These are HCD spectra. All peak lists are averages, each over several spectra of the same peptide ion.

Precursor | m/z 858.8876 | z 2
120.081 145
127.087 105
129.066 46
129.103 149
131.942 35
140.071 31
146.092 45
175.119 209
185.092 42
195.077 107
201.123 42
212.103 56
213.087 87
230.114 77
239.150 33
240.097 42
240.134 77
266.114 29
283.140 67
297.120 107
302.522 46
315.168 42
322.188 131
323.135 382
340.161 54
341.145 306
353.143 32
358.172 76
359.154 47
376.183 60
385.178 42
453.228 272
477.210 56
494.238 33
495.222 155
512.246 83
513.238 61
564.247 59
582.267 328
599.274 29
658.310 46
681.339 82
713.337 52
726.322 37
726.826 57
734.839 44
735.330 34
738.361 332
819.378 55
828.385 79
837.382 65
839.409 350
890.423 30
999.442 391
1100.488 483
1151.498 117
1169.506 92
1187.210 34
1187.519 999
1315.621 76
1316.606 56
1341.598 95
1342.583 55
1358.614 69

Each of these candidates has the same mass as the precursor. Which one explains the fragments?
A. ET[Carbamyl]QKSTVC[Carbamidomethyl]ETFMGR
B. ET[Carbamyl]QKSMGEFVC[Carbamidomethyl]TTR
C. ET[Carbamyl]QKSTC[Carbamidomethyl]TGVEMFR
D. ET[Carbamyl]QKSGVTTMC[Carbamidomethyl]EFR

Answer: C
b and y ions with a match: 6 for A, 5 for B, 12 for C and 6 for D.

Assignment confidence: 0.99
Explained peaks: 120.081 immonium F | 175.119 y1 | 322.188 y2 | 453.228 y3 | 477.210 internal KSTC[Carbamidomethyl] | 512.246 b4-18 | 582.267 y4 | 599.274 b5-18 | 658.310 y11^2+ | 681.339 y5 | 713.337 y12-18^2+ | 738.361 y6 | 839.409 y7 | 999.442 y8 | 1100.488 y9 | 1169.506 y10-18 | 1187.519 y10 | 1315.621 y11 | 1316.606 y11 iso1